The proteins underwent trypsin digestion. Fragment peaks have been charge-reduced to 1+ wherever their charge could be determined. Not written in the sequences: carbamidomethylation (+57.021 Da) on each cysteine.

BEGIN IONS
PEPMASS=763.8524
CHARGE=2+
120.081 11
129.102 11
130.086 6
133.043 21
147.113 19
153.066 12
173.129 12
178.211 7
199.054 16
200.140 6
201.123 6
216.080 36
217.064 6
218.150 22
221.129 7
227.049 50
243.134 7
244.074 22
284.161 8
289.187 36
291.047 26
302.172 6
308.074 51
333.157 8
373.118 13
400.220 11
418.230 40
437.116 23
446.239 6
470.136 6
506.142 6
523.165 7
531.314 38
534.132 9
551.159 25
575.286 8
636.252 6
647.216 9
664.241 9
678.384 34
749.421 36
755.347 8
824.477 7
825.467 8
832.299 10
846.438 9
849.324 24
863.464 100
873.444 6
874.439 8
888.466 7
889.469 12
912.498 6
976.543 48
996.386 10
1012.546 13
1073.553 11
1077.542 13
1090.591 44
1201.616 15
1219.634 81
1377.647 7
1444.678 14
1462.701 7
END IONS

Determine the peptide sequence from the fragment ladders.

The precursor's neutral mass is 1525.690 Da, given m/z 763.8524 and charge 2+.

Start at 19.018 (water plus a proton) and follow the y series from the C-terminus:
y1 147.113: +128.095 = K
y2 218.150: +71.037 = A
y3 289.187: +71.037 = A
y4 418.230: +129.043 = E
y5 531.314: +113.084 = L/I
y6 678.384: +147.070 = F
y7 749.421: +71.037 = A
y8 863.464: +114.043 = N
y9 976.543: +113.079 = L/I
y10 1090.591: +114.048 = N
y11 1219.634: +129.043 = E
From the last y ion to the whole peptide (MH+): 307.06 = possibly C(+57.02) + M(+15.99) (order not shown)

b ions read from the N-terminal end; the starting point is a proton (1.007):
b2 308.074: +307.067 = possibly C(+57.02) + M(+15.99) (order not shown)
b3 437.116: +129.042 = E
b4 551.159: +114.043 = N
b5 664.241: +113.082 = L/I
b7 849.324: +185.083 = possibly A + N, or G + Q (order not shown)
b8 996.386: +147.062 = F

Reading, N- to C-terminus: [307.067 Da]ENLNAFLEAAK (unresolved stretches are given as masses). Read L as L or I.

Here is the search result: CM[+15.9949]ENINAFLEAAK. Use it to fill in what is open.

307.067: C[+57.0215]M[+15.9949], 307.066 by calculation
Peptide mass: 1525.691 Da (calculated).

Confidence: 99%
Assigned peaks: y1 147.113; y2 218.150; y3 289.187; y4 418.230; y5 531.314; y6 678.384; y7 749.421; y8 863.464; y9 976.543; y10 1090.591; y11 1219.634; b2 308.074; b3 437.116; b4 551.159; b5 664.241; b7 849.324; b8 996.386; y1-H2O 129.102; y1-NH3 130.086; y2-H2O 200.140; y2-NH3 201.123; y4-H2O 400.220; y8-NH3 846.438; y11-H2O 1201.616; b2-CH4SO 244.074; b3-CH4SO 373.118; b4-NH3 534.132; b5-NH3 647.216; b7-NH3 832.299; a1 133.043; a4 523.165; a5 636.252; prec-NH3++ 755.347; LE internal 243.134; NAF internal 333.157; INAF internal 446.239; imm(F) 120.081